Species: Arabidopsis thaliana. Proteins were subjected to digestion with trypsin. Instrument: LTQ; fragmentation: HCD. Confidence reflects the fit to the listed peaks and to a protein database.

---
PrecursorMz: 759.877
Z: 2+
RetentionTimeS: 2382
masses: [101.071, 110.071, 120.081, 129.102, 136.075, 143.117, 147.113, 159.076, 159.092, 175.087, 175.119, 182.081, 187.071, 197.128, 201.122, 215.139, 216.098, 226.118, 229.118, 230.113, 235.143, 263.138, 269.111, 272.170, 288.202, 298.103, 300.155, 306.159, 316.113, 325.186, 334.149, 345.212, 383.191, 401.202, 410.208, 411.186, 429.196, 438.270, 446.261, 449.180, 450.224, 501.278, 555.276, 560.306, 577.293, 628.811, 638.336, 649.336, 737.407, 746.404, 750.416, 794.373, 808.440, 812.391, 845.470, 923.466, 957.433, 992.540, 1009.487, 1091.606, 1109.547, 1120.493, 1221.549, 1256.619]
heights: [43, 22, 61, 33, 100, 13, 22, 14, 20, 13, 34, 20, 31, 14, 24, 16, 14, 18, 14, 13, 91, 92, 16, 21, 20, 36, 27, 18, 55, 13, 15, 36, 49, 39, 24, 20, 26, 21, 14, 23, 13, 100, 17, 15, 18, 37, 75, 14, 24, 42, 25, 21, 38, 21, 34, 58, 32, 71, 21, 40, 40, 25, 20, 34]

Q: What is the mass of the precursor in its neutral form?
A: Mass (neutral) 1517.739 Da, computed as (m/z − 1.00728) × 2.

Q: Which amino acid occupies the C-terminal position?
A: Arginine, symbol R.

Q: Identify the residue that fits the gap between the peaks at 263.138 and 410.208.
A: Measured gap 147.070 versus residue mass 147.068: a match to phenylalanine (F).

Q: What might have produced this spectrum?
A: YVFWDAVHPTQR
How sure: 0.99
Next best: none close

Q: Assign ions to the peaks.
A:
501.278  y4
136.075  Y immonium
263.138  b2
235.143  a2
638.336  y5
120.081  F immonium
923.466  y8
101.071  Q immonium
1109.547  y9
808.440  y7
628.811  y10++
1256.619  y10
175.119  y1
187.071  DA internal
737.407  y6
410.208  b3
449.180  FWD internal
110.071  H immonium
159.092  W immonium
555.276  y9++
159.076  DA-CO internal
230.113  TQ internal
Likely co-fragmented peptide: EADIVFVSVNTPTK [z=2] - y1 147.113, b3 316.113, y3 345.212, b4 429.196, y4 446.261, y5 560.306, y7 746.404, y8 845.470, y9 992.540, y10 1091.606